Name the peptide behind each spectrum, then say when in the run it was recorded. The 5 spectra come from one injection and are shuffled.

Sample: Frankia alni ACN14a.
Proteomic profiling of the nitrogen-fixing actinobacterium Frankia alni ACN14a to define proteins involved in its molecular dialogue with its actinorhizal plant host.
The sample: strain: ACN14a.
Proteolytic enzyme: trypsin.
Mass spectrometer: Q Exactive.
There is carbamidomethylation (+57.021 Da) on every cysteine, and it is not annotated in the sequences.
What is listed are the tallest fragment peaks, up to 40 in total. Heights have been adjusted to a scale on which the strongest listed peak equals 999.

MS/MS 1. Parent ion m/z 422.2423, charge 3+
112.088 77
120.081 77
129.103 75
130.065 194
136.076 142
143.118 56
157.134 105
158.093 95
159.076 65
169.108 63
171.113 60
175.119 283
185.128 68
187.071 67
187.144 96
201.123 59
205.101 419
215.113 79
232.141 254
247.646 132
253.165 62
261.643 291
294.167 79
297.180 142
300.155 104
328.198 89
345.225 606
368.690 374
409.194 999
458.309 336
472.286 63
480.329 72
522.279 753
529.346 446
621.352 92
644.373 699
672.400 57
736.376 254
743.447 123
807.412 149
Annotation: 175.119: y1 +R, 232.141: y2 +G, 345.225: y3 +L, 458.309: y4 +L, 529.346: y5 +A, 644.373: y6 +D, 743.447: y7 +V, 294.167: b2 +RH, 409.194: b3 +D, 205.101: b3 2+, 522.279: b4 +L, 261.643: b4 2+, 621.352: b5 +V, 736.376: b6 +D, 368.690: b6 2+, 807.412: b7 +A, 158.093: y1-NH3, 215.113: y2-NH3, 328.198: y3-NH3, 143.118: internal LG-CO, 157.134: internal AL-CO, 159.076: internal DA-CO, 171.113: internal LG, 185.128: internal AL, 187.071: internal DA, 300.155: internal DAL, 112.088: R-NH3 immonium
Leading candidate: RHDLVDALLGR
Match confidence: confident
RT (min): 46.9

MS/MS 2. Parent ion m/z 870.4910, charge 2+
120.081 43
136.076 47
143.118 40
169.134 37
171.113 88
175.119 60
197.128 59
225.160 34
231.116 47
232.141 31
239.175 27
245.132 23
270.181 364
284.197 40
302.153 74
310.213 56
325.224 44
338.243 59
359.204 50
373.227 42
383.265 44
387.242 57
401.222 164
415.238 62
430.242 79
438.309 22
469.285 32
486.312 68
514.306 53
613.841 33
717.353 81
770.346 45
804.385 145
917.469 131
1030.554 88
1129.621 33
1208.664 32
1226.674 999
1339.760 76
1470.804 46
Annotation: 175.119: y1 +R, 359.204: y3 +PS, 430.242: y4 +A, 717.353: y7 +GTE, 804.385: y8 +S, 917.469: y9 +L, 1030.554: y10 +I, 1129.621: y11 +V, 1226.674: y12 +P, 613.841: y12 2+, 1339.760: y13 +L, 1470.804: y14 +M, 171.113: b2 +GI, 270.181: b3 +V, 401.222: b4 +M, 514.306: b5 +L, 1208.664: y12-H2O, 143.118: a2, 373.227: a4, 486.312: a5, 169.134: internal PV-CO, 197.128: internal PV, 231.116: internal VM, 245.132: internal ML, 310.213: internal LPV
Leading candidate: GIVMLPVILSGTEAPSR
Match confidence: confident
RT (min): 58.2

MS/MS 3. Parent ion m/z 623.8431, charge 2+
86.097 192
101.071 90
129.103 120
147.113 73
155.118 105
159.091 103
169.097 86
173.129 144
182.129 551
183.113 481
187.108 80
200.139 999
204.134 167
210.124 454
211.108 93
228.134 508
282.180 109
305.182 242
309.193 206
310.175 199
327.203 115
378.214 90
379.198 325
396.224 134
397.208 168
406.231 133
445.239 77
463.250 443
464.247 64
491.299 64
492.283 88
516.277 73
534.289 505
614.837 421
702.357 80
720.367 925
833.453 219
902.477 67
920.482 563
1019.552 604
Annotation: 147.113: y1 +K, 204.134: y2 +G, 305.182: y3 +T, 406.231: y4 +T, 463.250: y5 +G, 534.289: y6 +A, 720.367: y7 +W, 833.453: y8 +I, 920.482: y9 +S, 1019.552: y10 +V, 228.134: b2 +QV, 327.203: b3 +V, 129.103: y1-H2O, 187.108: y2-NH3, 445.239: y5-H2O, 516.277: y6-H2O, 702.357: y7-H2O, 902.477: y9-H2O, 210.124: b2-H2O, 211.108: b2-NH3, 309.193: b3-H2O, 310.175: b3-NH3, 396.224: b4-H2O, 397.208: b4-NH3, 101.071: a1, 200.139: a2, 614.837: precursor-H2O 2+, 86.097: L/I immonium, 159.091: W immonium
Leading candidate: QVVSIWAGTTGK
Match confidence: confident
RT (min): 42.8

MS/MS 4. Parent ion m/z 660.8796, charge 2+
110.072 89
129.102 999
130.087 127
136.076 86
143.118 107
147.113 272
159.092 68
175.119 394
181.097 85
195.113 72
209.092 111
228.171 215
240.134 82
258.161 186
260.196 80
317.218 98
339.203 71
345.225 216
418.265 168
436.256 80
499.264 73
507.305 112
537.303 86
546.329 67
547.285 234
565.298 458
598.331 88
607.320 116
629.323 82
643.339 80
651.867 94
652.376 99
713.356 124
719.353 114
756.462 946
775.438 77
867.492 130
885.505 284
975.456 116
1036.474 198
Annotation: 147.113: y1 +K, 260.196: y2 +I, 317.218: y3 +G, 418.265: y4 +T, 546.329: y5 +Q, 756.462: y7 +PL, 885.505: y8 +E, 507.305: y9 2+ +K, 209.092: b2 +(-17.03)-QP, 436.256: b4 +VK, 565.298: b5 +E, 775.438: b7 +PL, 129.102: y1-H2O, 130.087: y1-NH3, 867.492: y8-H2O, 547.285: b5-H2O, 181.097: a2, 537.303: a5, 651.867: precursor-H2O 2+, 228.171: internal VK, 339.203: internal PLQ
Leading candidate: (-17.03)-QPVKEPLQTGIK
Match confidence: confident
RT (min): 36.2

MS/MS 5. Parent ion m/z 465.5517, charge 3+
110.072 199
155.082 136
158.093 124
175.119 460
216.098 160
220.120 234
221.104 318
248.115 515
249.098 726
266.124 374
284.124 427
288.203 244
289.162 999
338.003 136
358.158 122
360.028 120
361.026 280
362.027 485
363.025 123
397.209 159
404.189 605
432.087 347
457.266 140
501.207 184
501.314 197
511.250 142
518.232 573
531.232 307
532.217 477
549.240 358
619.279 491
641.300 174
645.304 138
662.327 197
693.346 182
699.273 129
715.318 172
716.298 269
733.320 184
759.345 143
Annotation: 175.119: y1 +R, 289.162: y3 +GG, 404.189: y4 +D, 518.232: y5 +N, 619.279: y6 +T, 733.320: y7 +N, 266.124: b2 +QH, 549.240: b5 +PGE, 662.327: b6 +I, 158.093: y1-NH3, 501.207: y5-NH3, 715.318: y7-H2O, 716.298: y7-NH3, 358.158: y7-H2O 2+, 248.115: b2-H2O, 249.098: b2-NH3, 531.232: b5-H2O, 532.217: b5-NH3, 645.304: b6-NH3, 759.345: b7-NH3, 155.082: internal PG, 216.098: internal NT, 284.124: internal PGE, 397.209: internal PGEI, 511.250: internal PGEIN, 110.072: H immonium
Leading candidate: QHPGEINTNDGGR
Match confidence: confident
RT (min): 10.3